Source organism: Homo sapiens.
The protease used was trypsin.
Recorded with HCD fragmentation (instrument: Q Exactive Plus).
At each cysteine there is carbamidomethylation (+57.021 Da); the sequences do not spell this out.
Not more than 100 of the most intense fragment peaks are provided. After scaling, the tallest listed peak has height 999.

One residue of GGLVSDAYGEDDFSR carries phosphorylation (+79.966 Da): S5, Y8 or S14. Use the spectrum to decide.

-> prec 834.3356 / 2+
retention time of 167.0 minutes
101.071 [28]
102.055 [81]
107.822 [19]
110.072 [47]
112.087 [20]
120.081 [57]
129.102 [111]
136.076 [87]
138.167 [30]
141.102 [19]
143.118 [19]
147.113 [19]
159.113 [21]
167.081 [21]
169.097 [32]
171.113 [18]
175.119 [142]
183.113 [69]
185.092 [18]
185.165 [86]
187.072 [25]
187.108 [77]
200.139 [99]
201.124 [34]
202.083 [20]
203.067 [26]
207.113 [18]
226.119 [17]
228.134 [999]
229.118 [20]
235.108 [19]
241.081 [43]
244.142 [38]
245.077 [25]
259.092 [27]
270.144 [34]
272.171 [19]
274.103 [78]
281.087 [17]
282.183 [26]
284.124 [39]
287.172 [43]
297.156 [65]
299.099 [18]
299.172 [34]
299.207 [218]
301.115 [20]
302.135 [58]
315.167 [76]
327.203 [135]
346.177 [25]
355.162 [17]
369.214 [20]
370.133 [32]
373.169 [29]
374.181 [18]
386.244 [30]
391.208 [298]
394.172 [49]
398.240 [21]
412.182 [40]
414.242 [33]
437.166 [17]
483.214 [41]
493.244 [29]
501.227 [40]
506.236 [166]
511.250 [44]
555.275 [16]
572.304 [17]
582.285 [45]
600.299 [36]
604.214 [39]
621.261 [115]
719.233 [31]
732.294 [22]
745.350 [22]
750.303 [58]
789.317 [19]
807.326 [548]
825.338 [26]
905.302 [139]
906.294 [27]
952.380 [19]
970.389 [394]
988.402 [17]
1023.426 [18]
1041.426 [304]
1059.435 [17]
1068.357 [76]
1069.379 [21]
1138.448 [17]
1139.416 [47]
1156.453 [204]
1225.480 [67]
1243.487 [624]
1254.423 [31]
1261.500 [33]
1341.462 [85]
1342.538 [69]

It is on S14, making the peptide GGLVSDAYGEDDFS(+79.97)R. The fragment evidence, y4 at 604.214, y5 at 719.233 and y7 at 905.302, agrees with S14 but not with Y8. S14 fits y7 at 905.302, y8 at 1068.357 and y9 at 1139.416; the alternative, S5, fails to.

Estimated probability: 0.99
Ions assigned: 102.055: immonium E; 112.087: immonium R-NH3; 120.081: immonium F; 136.076: immonium Y; 143.118: internal GL-CO; 159.113: internal VS-CO; 169.097: internal VS-H2O; 171.113: internal GL; 175.119: y1; 187.072: internal DA; 187.108: internal VS; 200.139: a3; 203.067: internal SD; 207.113: internal AY-CO; 228.134: b3; 235.108: internal AY; 244.142: y2-H3PO4; 245.077: internal ED; 274.103: internal SDA; 284.124: internal VSD-H2O; 299.207: a4; 302.135: internal VSD; 327.203: b4; 373.169: internal VSDA; 391.208: y3-H3PO4; 414.242: b5; 437.166: internal SDAY; 506.236: y4-H3PO4; 511.250: b6-H2O; 572.304: a7; 582.285: b7-H2O; 600.299: b7; 604.214: y4; 621.261: y5-H3PO4; 719.233: y5; 745.350: b8-H2O; 750.303: y6-H3PO4; 807.326: y7-H3PO4; 825.338: parent-H2O^2; 905.302: y7; 970.389: y8-H3PO4; 1041.426: y9-H3PO4; 1068.357: y8; 1139.416: y9; 1156.453: y10-H3PO4; 1243.487: y11-H3PO4; 1254.423: y10; 1341.462: y11; 1342.538: y12-H3PO4